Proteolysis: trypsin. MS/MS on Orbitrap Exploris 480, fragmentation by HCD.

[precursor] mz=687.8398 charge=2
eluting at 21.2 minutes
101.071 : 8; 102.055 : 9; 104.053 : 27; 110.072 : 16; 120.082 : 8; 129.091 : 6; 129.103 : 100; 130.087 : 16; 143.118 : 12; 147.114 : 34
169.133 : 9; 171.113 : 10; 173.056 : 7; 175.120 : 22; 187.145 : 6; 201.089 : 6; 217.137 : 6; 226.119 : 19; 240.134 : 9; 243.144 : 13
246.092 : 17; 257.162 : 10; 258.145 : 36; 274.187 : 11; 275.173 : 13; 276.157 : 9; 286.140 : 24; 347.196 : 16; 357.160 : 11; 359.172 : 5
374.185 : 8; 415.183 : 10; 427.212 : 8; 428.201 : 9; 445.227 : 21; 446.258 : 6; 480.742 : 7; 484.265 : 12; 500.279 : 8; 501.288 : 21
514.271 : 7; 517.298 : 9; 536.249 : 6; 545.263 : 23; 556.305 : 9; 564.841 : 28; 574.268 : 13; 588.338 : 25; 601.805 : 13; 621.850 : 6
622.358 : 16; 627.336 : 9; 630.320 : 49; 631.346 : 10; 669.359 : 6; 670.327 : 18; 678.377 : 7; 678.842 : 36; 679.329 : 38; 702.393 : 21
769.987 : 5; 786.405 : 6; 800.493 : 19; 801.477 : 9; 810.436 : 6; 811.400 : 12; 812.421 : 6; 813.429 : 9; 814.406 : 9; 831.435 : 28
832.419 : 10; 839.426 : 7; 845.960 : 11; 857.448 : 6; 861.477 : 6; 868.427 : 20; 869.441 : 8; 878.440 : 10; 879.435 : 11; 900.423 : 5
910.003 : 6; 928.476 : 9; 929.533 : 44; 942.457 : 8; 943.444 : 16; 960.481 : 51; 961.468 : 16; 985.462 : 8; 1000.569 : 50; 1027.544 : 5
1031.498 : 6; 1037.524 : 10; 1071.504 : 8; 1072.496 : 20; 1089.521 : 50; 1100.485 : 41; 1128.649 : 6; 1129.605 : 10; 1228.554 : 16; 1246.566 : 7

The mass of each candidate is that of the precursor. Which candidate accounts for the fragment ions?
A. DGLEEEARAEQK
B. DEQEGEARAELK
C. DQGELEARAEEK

A = DGLEEEARAEQK. Matches among the b and y ions: 17 for A, 3 for B and 5 for C.

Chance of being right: 90%
Annotation: 147.114 y1; 275.173 y2; 631.346 y5; 702.393 y6; 831.435 y7; 960.481 y8; 480.742 y8(2+); 1089.521 y9; 545.263 y9(2+); 601.805 y10(2+); 630.320 y11(2+); 173.056 b2; 286.140 b3; 415.183 b4; 900.423 b8; 1100.485 b10; 1228.554 b11; 129.103 y1-H2O; 130.087 y1-NH3; 257.162 y2-H2O; 813.429 y7-H2O; 814.406 y7-NH3; 942.457 y8-H2O; 943.444 y8-NH3; 1071.504 y9-H2O; 1072.496 y9-NH3; 536.249 y9-H2O(2+); 258.145 a3; 101.071 immonium Q; 102.055 immonium E